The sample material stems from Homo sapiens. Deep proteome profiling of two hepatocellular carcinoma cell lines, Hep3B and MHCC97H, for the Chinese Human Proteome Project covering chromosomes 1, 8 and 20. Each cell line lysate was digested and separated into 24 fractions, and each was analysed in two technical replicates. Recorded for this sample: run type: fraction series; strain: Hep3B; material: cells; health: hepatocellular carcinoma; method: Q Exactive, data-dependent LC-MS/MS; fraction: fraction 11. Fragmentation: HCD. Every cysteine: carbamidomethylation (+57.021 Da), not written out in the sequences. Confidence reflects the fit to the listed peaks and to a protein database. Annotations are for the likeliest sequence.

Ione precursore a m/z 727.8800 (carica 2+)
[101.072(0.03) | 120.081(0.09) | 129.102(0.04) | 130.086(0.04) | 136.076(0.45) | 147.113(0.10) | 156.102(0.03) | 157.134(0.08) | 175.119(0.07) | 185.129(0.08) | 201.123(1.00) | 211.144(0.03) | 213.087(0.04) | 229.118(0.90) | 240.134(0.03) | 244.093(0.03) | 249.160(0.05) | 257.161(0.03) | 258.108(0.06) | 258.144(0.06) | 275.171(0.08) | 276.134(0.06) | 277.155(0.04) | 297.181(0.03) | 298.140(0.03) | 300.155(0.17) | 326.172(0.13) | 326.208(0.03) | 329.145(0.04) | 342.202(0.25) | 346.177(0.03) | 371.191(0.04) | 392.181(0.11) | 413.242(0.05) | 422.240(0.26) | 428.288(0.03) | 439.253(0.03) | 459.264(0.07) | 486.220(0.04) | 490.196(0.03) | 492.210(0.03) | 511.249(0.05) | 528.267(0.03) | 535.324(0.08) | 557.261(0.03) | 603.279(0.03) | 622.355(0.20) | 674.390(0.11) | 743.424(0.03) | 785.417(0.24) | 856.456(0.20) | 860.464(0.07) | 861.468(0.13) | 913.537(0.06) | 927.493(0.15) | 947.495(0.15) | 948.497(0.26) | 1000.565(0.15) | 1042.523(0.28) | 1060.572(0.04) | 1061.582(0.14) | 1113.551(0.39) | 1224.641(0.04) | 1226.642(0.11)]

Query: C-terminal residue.
Residue: lysine (K).

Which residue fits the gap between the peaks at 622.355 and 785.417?
It works out to 163.062, which fits tyrosine (Y) (residue mass 163.063).

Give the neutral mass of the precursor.
Take the m/z, subtract 1.00728, multiply what remains by 2, and you get 1453.745 Da.

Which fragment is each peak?
  147.11 y1+ +K
  275.17 y2+ +Q
  422.24 y3+ +F
  535.32 y4+ +I
  622.36 y5+ +S
  785.42 y6+ +Y
  856.46 y7+ +A
  927.49 y8+ +A
  1042.52 y9+ +D
  1113.55 y10+ +A
  1226.64 y11+ +I
  229.12 b2+ +DI
  342.20 b3+ +I
  413.24 b4+ +A
  528.27 b5+ +D
  129.10 y1-H2O+
  130.09 y1-NH3+
  257.16 y2-H2O+
  258.14 y2-NH3+
  201.12 a2+
  157.13 internal-IA-CO
  185.13 internal-IA
  258.11 internal-ADA
  276.13 internal-FQ
  300.16 internal-IAD
  329.15 internal-ADAA
  371.19 internal-IADA
  101.07 Q immonium
  120.08 F immonium
  136.08 Y immonium

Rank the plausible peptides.
DIIADAAYSIFQK
Assignment confidence: 99%
Next best: none

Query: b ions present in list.
b2, b3, b4 and b5.